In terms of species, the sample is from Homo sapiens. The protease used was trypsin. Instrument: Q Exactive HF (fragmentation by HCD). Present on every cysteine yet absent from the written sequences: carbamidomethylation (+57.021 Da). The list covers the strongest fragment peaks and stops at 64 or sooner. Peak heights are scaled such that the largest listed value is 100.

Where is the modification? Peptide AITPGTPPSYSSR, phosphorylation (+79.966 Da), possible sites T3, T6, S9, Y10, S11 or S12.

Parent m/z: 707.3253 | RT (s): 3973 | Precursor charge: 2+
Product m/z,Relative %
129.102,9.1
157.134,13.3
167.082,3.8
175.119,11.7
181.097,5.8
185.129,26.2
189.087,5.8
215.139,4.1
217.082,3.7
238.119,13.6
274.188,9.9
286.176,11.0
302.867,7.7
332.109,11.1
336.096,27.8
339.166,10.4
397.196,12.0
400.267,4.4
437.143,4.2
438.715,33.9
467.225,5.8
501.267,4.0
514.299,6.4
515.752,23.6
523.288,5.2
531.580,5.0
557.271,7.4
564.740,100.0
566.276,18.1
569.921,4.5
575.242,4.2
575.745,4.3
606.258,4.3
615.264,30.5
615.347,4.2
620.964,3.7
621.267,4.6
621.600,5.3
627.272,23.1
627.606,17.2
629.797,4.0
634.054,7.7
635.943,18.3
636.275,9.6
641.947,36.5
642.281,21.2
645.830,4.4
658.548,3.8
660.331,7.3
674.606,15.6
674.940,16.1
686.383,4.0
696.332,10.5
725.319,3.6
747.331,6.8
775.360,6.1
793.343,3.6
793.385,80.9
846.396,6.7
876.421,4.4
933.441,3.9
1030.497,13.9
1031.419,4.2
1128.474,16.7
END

T6 fits b3 at 286.176, y10 2+ at 564.740 and y10 at 1128.474; the alternative, T3, fails to. The modification must be on T6, not on S9, to fit y7 2+ at 397.196, y6 at 696.332 and y7 at 793.385. For y7 2+ at 397.196, y6 at 696.332 and y7 at 793.385, T6 gives a match and placement on Y10 gives none. So it is T6: AITPGT(+79.97)PPSYSSR.

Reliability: 99%
Ions assigned:
| m/z | ion |
|---|---|
| 157.13 | a2 |
| 175.12 | y1 |
| 185.13 | b2 |
| 215.14 | IT internal |
| 286.18 | b3 |
| 336.10 | PGT(+79.97) internal |
| 397.20 | y7 2+ |
| 437.14 | TPGT(+79.97) internal |
| 438.72 | y8-H3PO4 2+ |
| 467.23 | y9-H3PO4 2+ |
| 515.75 | y10-H3PO4 2+ |
| 523.29 | b6-H3PO4 |
| 564.74 | y10 2+ |
| 566.28 | y11-H3PO4 2+ |
| 606.26 | y11-H2O 2+ |
| 615.26 | y11 2+ |
| 621.27 | b6 |
| 696.33 | y6 |
| 793.39 | y7 |
| 876.42 | y8-H3PO4 |
| 933.44 | y9-H3PO4 |
| 1030.50 | y10-H3PO4 |
| 1031.42 | y9 |
| 1128.47 | y10 |